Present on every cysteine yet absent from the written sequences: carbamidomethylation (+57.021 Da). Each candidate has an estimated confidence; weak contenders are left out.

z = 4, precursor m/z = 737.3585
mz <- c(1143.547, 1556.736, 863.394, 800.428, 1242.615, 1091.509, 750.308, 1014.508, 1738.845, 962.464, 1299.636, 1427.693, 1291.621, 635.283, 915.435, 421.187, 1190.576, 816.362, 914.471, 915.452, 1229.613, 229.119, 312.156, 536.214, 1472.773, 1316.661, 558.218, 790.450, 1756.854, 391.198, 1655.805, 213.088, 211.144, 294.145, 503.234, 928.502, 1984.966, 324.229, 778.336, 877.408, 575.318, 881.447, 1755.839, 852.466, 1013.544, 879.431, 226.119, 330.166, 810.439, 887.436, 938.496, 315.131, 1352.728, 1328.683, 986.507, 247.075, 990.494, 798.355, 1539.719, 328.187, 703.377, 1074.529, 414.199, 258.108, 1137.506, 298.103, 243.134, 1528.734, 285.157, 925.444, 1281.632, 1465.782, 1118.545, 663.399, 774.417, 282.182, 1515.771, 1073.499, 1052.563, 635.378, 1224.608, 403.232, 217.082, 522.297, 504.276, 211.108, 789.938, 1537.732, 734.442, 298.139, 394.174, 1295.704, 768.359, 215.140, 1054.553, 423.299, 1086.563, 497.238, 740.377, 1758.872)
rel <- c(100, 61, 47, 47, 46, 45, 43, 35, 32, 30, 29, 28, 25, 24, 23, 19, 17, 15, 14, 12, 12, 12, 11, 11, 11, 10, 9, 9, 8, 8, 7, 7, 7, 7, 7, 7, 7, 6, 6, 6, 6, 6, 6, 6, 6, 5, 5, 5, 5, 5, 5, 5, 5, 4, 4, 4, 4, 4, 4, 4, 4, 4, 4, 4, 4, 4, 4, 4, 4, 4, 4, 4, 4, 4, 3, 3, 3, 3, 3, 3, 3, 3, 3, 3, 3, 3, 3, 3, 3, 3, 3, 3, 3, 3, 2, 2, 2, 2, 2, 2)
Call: HIDHPSEVVEVGQEVTVEVLDVDMDR
ID confidence: firm
PTMs: none
Chemical formula: C125H200N34O46S
Theoretical neutral mass: 2945.4077 Da
Intensity explained: 69%
Cleavages seen: 18 of 25
Source protein: S1 motif domain-containing protein (SRIMR7_31195, A0ABY3Z946)
Protein's organism: Streptomyces rimosus
Neutral mass: 2945.405 Da
Labelled peaks: 217.082 internal-SE, 229.119 internal-ID, 247.075 internal-DM, 258.108 internal-QE, 285.157 internal-VGQ, 312.156 internal-EVT-H2O, 315.131 internal-GQE, 328.187 internal-EVV, 330.166 internal-EVT, 414.199 internal-EVGQ, 421.187 y3+, 503.234 b4+, 536.214 y4+, 635.283 y5+, 750.308 y6+, 798.355 b7-H2O+, 816.362 b7+, 863.394 y7+, 887.436 a8+, 915.435 b8+, 962.464 y8+, 986.507 a9+, 1014.508 b9+, 1073.499 y9-H2O+, 1091.509 y9+, 1143.547 b10+, 1190.576 y10+, 1224.608 b11-H2O+, 1242.615 b11+, 1281.632 b12-H2O+, 1291.621 y11+, 1299.636 b12+, 1427.693 b13+, 1528.734 a14+, 1539.719 b14-NH3+, 1556.736 b14+, 1655.805 b15+, 1738.845 b16-H2O+, 1756.854 b16+, 1984.966 b18+

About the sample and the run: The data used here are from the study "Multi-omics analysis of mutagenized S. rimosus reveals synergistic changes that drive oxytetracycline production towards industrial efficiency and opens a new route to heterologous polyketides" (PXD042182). The biological material was derived from Streptomyces rimosus subsp. rimosus. The sample: material: cells. The digestion used trypsin. These spectra were measured on Q Exactive HF. Fragment m/z values are singly charged equivalents where a charge could be assigned, and as recorded otherwise.